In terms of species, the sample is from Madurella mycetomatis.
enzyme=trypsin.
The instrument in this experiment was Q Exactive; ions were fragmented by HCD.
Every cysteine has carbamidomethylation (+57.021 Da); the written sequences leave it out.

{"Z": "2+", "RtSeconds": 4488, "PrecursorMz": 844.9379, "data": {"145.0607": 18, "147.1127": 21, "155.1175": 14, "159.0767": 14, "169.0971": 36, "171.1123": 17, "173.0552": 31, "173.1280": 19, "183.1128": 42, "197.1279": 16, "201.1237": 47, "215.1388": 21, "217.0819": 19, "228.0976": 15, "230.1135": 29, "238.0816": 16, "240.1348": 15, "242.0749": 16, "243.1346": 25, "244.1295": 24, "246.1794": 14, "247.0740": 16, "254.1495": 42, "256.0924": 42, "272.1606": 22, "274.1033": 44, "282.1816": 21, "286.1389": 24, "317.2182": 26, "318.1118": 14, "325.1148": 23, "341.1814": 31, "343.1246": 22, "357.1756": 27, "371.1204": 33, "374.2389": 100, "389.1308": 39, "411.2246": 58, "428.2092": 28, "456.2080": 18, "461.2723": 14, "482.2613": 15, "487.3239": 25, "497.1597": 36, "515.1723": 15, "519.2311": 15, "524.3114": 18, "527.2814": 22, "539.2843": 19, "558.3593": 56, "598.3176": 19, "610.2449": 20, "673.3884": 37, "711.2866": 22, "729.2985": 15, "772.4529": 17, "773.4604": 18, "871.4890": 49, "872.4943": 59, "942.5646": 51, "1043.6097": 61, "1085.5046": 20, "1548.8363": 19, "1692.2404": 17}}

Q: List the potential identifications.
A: N[Deamidated]GTDGSLTVAVDAIGAVK [very strong]

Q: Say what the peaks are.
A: 374.2389 y4; 1043.6097 y11; 558.3593 y6; 942.5646 y10; 274.1033 b3; 254.1495 internal TVA-H2O; 256.0924 b3-H2O; 389.1308 b4; 673.3884 y7; 371.1204 b4-H2O; 173.0552 b2; 357.1756 internal AVDA; 317.2182 y3; 487.3239 y5; 286.1389 internal AVD; 272.1606 internal TVA; 147.1127 y1; 145.0607 a2; 772.4529 y8; 729.2985 b8-H2O; 515.1723 b6-H2O; 246.1794 y2

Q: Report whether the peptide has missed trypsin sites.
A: Count: 0.

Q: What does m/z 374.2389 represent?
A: The annotation at m/z 374.2389 is y4, which stands for the last 4 residues (GAVK), charge 1+.